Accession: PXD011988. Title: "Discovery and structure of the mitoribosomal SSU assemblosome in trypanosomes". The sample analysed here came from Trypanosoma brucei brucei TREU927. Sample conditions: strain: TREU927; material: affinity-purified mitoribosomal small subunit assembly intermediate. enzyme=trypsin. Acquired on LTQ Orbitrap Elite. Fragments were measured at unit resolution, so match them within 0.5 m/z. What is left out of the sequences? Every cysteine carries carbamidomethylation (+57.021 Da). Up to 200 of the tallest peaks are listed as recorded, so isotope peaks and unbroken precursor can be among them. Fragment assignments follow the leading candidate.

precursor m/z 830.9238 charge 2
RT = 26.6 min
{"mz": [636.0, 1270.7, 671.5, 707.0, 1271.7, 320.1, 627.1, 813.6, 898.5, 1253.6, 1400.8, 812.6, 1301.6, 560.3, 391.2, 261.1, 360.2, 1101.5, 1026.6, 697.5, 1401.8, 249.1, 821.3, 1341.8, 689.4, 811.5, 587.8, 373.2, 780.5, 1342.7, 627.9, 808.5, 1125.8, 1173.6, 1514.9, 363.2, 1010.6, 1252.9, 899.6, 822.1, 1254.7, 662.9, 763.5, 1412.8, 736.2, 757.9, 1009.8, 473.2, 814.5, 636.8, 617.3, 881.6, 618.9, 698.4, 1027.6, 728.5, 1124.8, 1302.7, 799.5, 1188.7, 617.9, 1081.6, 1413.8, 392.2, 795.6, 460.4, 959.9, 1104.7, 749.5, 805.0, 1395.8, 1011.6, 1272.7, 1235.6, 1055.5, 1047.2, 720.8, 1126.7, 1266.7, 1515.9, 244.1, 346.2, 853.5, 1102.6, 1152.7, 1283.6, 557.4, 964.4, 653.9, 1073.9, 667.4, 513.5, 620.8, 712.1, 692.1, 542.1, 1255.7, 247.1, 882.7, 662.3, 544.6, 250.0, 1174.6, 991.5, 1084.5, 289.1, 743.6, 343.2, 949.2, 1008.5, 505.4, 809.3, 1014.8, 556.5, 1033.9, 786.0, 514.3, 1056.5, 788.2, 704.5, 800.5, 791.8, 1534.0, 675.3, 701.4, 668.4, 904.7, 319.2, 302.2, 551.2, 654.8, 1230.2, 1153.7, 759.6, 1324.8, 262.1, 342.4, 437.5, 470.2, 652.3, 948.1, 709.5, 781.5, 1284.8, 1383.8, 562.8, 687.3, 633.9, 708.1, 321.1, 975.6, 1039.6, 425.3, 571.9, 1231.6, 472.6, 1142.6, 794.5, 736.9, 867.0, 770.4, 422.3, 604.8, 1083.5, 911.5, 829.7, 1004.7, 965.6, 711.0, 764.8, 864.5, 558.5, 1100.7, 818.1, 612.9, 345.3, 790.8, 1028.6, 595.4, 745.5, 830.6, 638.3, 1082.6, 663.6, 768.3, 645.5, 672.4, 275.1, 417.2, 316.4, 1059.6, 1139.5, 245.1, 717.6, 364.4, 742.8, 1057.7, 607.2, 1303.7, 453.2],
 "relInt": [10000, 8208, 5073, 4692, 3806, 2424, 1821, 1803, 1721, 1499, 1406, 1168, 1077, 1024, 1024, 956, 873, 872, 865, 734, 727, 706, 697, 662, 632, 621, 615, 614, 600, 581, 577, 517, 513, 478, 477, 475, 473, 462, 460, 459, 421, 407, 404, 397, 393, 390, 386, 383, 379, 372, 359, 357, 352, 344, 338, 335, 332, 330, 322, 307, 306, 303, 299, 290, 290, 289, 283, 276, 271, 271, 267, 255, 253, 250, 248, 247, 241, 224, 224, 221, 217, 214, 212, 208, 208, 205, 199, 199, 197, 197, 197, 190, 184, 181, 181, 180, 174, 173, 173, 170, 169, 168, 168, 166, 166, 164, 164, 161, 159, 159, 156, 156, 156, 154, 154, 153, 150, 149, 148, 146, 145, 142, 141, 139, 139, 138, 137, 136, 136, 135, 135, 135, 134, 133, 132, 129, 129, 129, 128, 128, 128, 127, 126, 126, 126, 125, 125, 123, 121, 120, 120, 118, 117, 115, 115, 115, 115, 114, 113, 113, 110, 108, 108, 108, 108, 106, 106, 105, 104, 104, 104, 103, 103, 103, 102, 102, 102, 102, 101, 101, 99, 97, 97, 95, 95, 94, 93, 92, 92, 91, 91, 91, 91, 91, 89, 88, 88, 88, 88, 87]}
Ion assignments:
- y2 +NK, 261.1
- y3 +V, 360.2
- y4 +L, 473.2
- y5 +S, 560.3
- y6 +H, 697.5
- y7 +N, 811.5
- y8 +S, 898.5
- y9 +Q, 1026.6
- y10 +F, 1173.6
- y11 +P, 1270.7
- y11²⁺, 636.0
- y12 +A, 1341.8
- y12²⁺, 671.5
- y13 +A, 1412.8
- y13²⁺, 707.0
- y14²⁺ +F, 780.5
- b2 +TF, 249.1
- b3 +A, 320.1
- b4 +A, 391.2
- b7 +PFQ, 763.5
- b10 +SNH, 1101.5
- b11 +S, 1188.7
- b12 +L, 1301.6
- b13 +V, 1400.8
- b14 +N, 1514.9
- y2-NH3, 244.1
- y8-NH3, 881.6
- y11-NH3, 1253.6
- y11-H2O²⁺, 627.1
- y13-NH3, 1395.8
- b4-H2O, 373.2
- b6-H2O, 617.3
- b12-H2O, 1283.6
- a4, 363.2
- a5, 460.4
- b4+i, 392.2
- y6+i, 698.4
- y8-NH3+i, 882.7
- y8+i, 899.6
- y9+i, 1027.6
- b10+i, 1102.6
- y10+i, 1174.6
- y11-NH3+i, 1254.7
- y11+i, 1271.7
- b12-H2O+i, 1284.8
- b12+i, 1302.7
- y12+i, 1342.7
- b13+i, 1401.8
- y13+i, 1413.8
- b14+i, 1515.9
Best hit: TFAAPFQSNHSLVNK (confidence 99%)
PTMs: none
Formula: C75H113N21O22
Mass error: -2.3 ppm
Intensity explained: 67%
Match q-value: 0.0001
Taxon: Trypanosoma brucei
Observed mass: 1659.833 Da
Order not fixed by the main ion series: none